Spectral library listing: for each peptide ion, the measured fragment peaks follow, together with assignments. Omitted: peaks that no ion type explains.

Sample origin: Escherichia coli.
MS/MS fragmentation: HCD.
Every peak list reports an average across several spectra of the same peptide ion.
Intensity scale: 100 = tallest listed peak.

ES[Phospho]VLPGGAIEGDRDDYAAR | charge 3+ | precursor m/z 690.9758
781.8638; 100 <y15^2+>
733.3365; 12 <y14^2+>
175.1191; 9 <y1>
838.4050; 8 <y16^2+>
480.2572; 7 <y4>
199.0714; 5 <b2-98>
396.1170; 4 <b3>
704.8262; 3 <y13^2+>
519.7321; 2 <y9^2+>
Confidence: almost certain

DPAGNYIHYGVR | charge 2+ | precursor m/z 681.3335
631.3313; 100 <y5>
1078.5443; 95 <y9>
744.4161; 64 <y6>
494.2730; 56 <y4>
1149.5822; 54 <y10>
213.0870; 50 <b2>
185.0921; 47 <a2>
907.4793; 44 <y7>
175.1190; 44 <y1>
1021.5169; 38 <y8>
331.2090; 36 <y3>
623.8177; 36 <y11^2+>
136.0760; 30 <Y immonium>
284.1239; 30 <b3>
266.1141; 28 <b3-18>
1150.5687; 22 <y10 isotope>
539.7733; 18 <y9^2+>
575.2927; 17 <y10^2+>
341.1462; 17 <b4>
618.2546; 17 <b6>
141.1021; 16 <internal PA-28>
169.0973; 16 <internal PA>
455.1896; 14 <b5>
1022.5347; 13 <y8 isotope>
340.1611; 11 <internal PAGN>
672.8195; 9 <prec-17^2+>
226.1185; 9 <internal PAG>
335.1362; 9 <internal GNY>
1061.5151; 9 <y9-17>
1132.5531; 9 <y10-17>
278.1160; 9 <internal NY>
438.1628; 9 <b5-17>
614.3025; 8 <y5-17>
Confidence: almost certain

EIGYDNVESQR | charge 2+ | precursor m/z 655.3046
215.1391; 100 <a2>
136.0759; 74 <Y immonium>
1067.4750; 63 <y9>
847.3905; 44 <y7>
175.1191; 40 <y1>
732.3632; 38 <y6>
193.0972; 34 <internal GY-28>
519.2523; 32 <y4>
390.2098; 28 <y3>
225.1234; 19 <b2-18>
618.3217; 16 <y5>
1010.4541; 10 <y8>
221.0915; 10 <internal GY>
102.0549; 10 <a1>
830.3650; 8 <y7-17>
243.1336; 8 <b2>
230.0775; 8 <internal DN>
336.1191; 8 <internal GYD>
373.1830; 7 <y3-17>
286.1512; 7 <y2-17>
158.0926; 6 <y1-17>
715.3380; 6 <y6-17>
303.1783; 6 <y2>
101.0709; 6 <Q immonium>
282.1453; 5 <b3-18>
216.0982; 5 <internal SQ>
1050.4565; 5 <y9-17>
143.1181; 5 <internal IG-28>
501.2423; 5 <y4-18>
279.0982; 5 <internal YD>
112.0871; 4 <R-17 immonium>
171.1131; 4 <internal IG>
329.1462; 4 <internal DNV>
450.1630; 4 <internal GYDN>
186.1241; 4 <internal NV-28>
300.1564; 4 <b3>
502.2279; 4 <y4-17>
393.1418; 3 <internal YDN>
214.1192; 3 <internal NV>
1049.4698; 3 <y9-18>
Confidence: almost certain

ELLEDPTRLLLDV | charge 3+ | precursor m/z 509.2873
118.0872; 100 <y1>
215.1403; 92 <a2>
243.1353; 81 <b2>
233.1142; 59 <y2>
338.2097; 19 <b3-18>
244.1343; 18 <b2 isotope>
358.1630; 17 <internal LED>
936.4827; 16 <b8-18>
225.1245; 16 <b2-18>
1067.5760; 16 <b9>
229.1195; 15 <internal LD>
1049.5663; 14 <b9-18>
215.1041; 14 <y2-18>
199.1816; 13 <internal LL-28>
227.1767; 12 <internal LL>
581.3781; 11 <internal PTRLL>
201.1245; 11 <internal LD-28>
355.2100; 11 <internal PTR>
1180.6654; 10 <b10>
1162.6547; 9 <b10-18>
356.2197; 8 <b3>
954.4924; 8 <b8>
Confidence: almost certain

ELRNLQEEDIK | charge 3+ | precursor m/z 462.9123
495.2672; 100 <b4-18>
129.1022; 73 <y1-18>
260.1967; 56 <y2>
147.1127; 41 <y1>
633.3076; 29 <y5>
101.0713; 27 <Q immonium>
608.3508; 25 <b5-18>
130.0863; 21 <y1-17>
102.0553; 12 <a1>
215.1388; 11 <a2>
356.1088; 11 <internal EED-18>
504.2655; 10 <y4>
381.2240; 9 <b3-18>
513.2783; 9 <b4>
615.2956; 8 <y5-18>
375.2238; 8 <y3>
374.1190; 7 <internal EED>
242.1861; 6 <y2-18>
304.6793; 6 <b5-18^2+>
Confidence: almost certain

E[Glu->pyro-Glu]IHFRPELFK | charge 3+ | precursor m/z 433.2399
120.0793; 100 <F immonium>
446.2231; 68 <b7^2+>
110.0698; 62 <H immonium>
129.1006; 60 <y1-18>
468.7646; 49 <y7^2+>
130.0846; 47 <y1-17>
358.5312; 44 <y8^3+>
891.4365; 42 <b7>
362.1786; 39 <b3>
147.1110; 37 <y1>
502.7642; 32 <b8^2+>
197.1262; 24 <a2>
1004.5211; 24 <b8>
537.2922; 22 <y8^2+>
294.1780; 15 <y2>
530.2694; 15 <internal FRPE>
633.3546; 12 <y5>
395.2313; 11 <y6^2+>
333.1773; 10 <b5^2+>
863.4536; 7 <a7>
Confidence: almost certain